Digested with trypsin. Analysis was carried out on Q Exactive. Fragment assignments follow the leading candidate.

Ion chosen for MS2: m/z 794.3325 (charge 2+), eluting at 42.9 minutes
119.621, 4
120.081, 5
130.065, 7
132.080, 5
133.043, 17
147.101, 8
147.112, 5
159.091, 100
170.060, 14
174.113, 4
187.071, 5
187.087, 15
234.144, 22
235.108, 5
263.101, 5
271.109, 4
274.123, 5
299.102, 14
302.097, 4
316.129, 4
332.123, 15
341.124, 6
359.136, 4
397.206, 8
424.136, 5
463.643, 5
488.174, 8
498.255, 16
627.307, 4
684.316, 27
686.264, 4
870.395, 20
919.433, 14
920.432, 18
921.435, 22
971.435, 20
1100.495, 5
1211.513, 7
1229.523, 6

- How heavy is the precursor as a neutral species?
  1586.650 Da, the result of (m/z minus 1.00728) times 2.

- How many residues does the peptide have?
  Its length is 13 residues.

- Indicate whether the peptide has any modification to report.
  No, none to report.

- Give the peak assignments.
  147.112,y1
234.144,y2
397.206,y3
498.255,y4
684.316,y6
870.395,y7
971.435,y8
1100.495,y9
1229.523,y10
359.136,b3
488.174,b4
1211.513,y10-H2O
341.124,b3-H2O
187.071,internal GE
316.129,internal WE
159.091,imm W

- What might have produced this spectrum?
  {"GDWEETWGETYSK": "near certain"}